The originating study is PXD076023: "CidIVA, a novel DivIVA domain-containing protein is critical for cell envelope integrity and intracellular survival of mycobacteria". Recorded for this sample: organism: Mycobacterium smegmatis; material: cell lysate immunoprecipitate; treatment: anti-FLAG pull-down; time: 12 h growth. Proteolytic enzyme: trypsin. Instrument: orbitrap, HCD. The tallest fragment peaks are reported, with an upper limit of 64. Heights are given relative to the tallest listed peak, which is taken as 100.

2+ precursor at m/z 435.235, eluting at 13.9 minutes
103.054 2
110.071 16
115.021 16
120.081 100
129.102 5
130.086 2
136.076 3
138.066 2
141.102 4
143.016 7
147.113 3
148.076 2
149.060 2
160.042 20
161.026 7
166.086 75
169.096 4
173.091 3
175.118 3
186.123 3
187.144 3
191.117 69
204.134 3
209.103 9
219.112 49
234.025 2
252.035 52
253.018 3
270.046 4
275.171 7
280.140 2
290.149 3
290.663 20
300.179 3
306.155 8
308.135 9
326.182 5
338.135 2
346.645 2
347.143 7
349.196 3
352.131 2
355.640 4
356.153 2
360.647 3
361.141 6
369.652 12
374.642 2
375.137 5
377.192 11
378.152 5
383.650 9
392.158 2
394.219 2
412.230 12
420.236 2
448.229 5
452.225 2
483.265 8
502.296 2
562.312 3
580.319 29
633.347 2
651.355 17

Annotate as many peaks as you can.
110.071 immonium H | 120.081 immonium F | 129.102 y1-H2O | 130.086 y1-NH3 | 141.102 AP-CO internal | 147.113 y1 | 169.096 AP internal | 186.123 y2-H2O | 191.117 a2 | 204.134 y2 | 209.103 AH internal | 219.112 b2 | 275.171 y3 | 280.140 AHA internal | 290.149 b3 | 290.663 y6++ | 306.155 PAH internal | 326.182 y7++ | 377.192 APAH internal | 394.219 y4-H2O | 412.230 y4 | 483.265 y5 | 580.319 y6 | 651.355 y7

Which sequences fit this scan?
AFAPAHAGK (confident)

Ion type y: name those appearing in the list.
y1, y2, y3, y4, y5, y6 and y7.

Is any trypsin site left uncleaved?
No, none.

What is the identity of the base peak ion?
The peak at m/z 120.081 is immonium F: the immonium ion of phenylalanine.